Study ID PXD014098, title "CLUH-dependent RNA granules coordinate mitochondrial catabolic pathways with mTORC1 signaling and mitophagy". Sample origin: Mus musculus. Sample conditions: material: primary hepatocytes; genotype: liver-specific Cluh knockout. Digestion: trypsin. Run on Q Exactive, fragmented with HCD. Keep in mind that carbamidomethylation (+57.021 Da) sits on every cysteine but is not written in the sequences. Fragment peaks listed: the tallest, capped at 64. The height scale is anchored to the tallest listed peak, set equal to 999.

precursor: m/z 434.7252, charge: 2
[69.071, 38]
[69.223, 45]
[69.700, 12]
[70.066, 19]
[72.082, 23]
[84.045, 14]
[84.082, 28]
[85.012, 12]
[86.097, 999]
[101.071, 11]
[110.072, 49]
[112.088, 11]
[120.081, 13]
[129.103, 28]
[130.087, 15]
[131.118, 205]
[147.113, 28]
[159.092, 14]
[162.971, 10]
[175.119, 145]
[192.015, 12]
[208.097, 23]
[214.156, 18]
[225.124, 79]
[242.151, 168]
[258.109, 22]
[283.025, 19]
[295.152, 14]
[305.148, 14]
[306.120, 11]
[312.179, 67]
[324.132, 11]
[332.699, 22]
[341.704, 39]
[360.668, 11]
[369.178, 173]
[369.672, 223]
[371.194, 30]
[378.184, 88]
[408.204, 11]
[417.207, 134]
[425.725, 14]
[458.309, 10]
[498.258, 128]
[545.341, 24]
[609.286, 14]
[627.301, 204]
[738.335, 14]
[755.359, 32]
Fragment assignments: 84.045 -> immonium E-18; 84.082 -> immonium K-17; 86.097 -> immonium L/I; 101.071 -> immonium Q; 129.103 -> y1-18; 130.087 -> y1-17; 147.113 -> y1; 214.156 -> a2; 225.124 -> b2-17; 242.151 -> b2; 258.109 -> internal-QE; 305.148 -> y5-18^2; 369.178 -> y6-18^2; 369.672 -> y6-17^2; 371.194 -> b3; 378.184 -> y6^2; 425.725 -> precursor-18^2; 498.258 -> y4; 609.286 -> y5-18; 627.301 -> y5; 738.335 -> y6-17; 755.359 -> y6
Hits:
1. LQETYSK (confidence 0.95)
Chemical formula: C38H61N9O14; Calculated mass: 867.4338 Da; Precursor mass error: +2.4 ppm; Share of listed intensity explained: 70%; Cleavages seen: 4 of 6; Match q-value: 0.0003